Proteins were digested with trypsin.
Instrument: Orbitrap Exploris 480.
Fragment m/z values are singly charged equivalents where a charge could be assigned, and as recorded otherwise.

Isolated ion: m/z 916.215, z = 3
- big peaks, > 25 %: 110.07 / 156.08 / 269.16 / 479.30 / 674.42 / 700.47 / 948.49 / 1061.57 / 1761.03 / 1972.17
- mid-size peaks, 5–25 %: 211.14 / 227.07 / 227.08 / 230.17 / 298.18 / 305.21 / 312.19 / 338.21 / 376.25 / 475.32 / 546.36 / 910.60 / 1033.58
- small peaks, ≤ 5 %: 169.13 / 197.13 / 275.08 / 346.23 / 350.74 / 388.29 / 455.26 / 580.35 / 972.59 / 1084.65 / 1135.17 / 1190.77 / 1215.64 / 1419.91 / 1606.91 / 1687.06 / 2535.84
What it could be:
  (+304.21)-AVAQC(+57.02)NLPGIK(+304.21)LLPPTPLVH, probability 90%
Chemical formula: C114[13C]14H214N28[15N]4O31S
Matched intensity: 66%
Order taken from the database: C5-N6, P8-G9, I10-K11, L12-V19
Assigned peaks: immonium H at 110.07, y1 at 156.08, int(LP) at 211.14, int(C(+57.02)N) at 275.08, cleaved tag at 305.21, int(TPL) at 312.19, b1 at 376.25, b2 at 475.32, b3 at 546.36, b4 at 674.42, int(PGIK(+304.21)) at 700.47, b6 at 948.49, a7 at 1033.58, b7 at 1061.57, b9 at 1215.64, b11 at 1761.03